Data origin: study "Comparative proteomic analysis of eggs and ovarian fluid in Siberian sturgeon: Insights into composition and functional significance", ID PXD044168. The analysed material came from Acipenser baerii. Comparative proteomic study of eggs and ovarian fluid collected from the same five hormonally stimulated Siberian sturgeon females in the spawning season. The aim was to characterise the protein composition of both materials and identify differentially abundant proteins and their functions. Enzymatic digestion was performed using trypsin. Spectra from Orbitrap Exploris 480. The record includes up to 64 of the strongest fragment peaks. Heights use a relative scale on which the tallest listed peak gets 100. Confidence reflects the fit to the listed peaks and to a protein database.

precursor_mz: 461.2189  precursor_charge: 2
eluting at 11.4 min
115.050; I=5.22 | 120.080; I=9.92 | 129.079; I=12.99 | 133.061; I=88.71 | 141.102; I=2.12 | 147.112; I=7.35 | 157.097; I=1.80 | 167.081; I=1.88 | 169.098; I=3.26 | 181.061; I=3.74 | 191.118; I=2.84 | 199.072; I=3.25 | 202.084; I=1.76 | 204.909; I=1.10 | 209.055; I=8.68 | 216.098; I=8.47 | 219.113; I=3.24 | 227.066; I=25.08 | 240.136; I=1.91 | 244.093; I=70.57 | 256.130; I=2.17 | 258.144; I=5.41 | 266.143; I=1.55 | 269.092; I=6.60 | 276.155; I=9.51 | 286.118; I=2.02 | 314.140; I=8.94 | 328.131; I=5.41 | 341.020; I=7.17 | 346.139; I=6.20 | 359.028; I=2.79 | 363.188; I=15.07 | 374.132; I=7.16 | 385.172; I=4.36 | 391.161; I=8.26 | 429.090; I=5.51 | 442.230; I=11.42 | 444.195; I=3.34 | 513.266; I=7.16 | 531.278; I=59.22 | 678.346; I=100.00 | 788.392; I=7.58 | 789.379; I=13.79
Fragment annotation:
mz,ion
147.112,y1
276.155,y2
363.188,y3
531.278,y5
266.143,y5^2
678.346,y6
244.093,b2
391.161,b3
258.144,y2-H2O
442.230,y4-H2O
513.266,y5-H2O
788.392,y7-H2O
789.379,y7-NH3
227.066,b2-NH3
374.132,b3-NH3
216.098,a2
141.102,internal-AP-CO
169.098,internal-AP
191.118,internal-FA-CO
219.113,internal-FA
256.130,internal-APS
385.172,internal-APSE
120.080,immonium F
Peptide candidates: {"DQFAPSEK": 0.99}
Mods: none | Formula: C40H60N10O15 | Monoisotopic mass: 920.4240 Da | Matched intensity: 68% | Cleavages seen: 5 of 7 | Source protein: Vitellogenin (EOD39_12989, A0A662YPP2) | Protein positions: 83-90 | Measured neutral mass: 920.423 Da | Residues the ladder does not order: D1-Q2, A4-P5